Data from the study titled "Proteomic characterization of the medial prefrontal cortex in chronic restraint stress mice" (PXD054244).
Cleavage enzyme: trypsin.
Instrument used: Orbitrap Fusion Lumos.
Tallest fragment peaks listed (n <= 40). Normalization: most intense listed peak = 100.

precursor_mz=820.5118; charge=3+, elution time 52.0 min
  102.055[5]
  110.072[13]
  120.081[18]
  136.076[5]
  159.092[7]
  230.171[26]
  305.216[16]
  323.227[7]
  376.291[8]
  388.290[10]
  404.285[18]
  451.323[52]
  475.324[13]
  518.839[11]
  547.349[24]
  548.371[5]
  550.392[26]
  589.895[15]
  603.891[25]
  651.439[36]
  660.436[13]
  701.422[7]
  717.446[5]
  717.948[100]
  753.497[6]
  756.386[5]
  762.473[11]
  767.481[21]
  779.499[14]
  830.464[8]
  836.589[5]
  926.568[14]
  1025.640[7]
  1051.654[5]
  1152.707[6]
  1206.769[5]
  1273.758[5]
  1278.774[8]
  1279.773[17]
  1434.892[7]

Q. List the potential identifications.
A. [+304.2071]-VK[+304.2071]AEGILDVFQTVK[+304.2071]
Posterior probability: 0.99
Other contenders: none in contention

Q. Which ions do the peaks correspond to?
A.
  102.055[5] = imm(E)
  110.072[13] = ?
  120.081[18] = imm(F)
  136.076[5] = ?
  159.092[7] = ?
  230.171[26] = ?
  305.216[16] = whole tag
  323.227[7] = ?
  376.291[8] = a1
  388.290[10] = ?
  404.285[18] = b1
  451.323[52] = y1
  475.324[13] = ?
  518.839[11] = b4(2+)
  547.349[24] = b5(2+)
  548.371[5] = ?
  550.392[26] = y2
  589.895[15] = ?
  603.891[25] = b6(2+)
  651.439[36] = y3
  660.436[13] = b7(2+)
  701.422[7] = ?
  717.446[5] = ?
  717.948[100] = b8(2+)
  753.497[6] = ?
  756.386[5] = ?
  762.473[11] = y4-NH3
  767.481[21] = b9(2+)
  779.499[14] = y4
  830.464[8] = ?
  836.589[5] = b2
  926.568[14] = y5
  1025.640[7] = y6
  1051.654[5] = ?
  1152.707[6] = ?
  1206.769[5] = b6
  1273.758[5] = ?
  1278.774[8] = ?
  1279.773[17] = ?
  1434.892[7] = b8

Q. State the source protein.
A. Receptor-type tyrosine-protein phosphatase alpha (Ptpra, P18052), residues 779 to 792.

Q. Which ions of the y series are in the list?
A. y1, y2, y3, y4, y5 and y6.

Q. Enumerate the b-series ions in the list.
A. b1, b2, b4, b5, b6, b7, b8 and b9.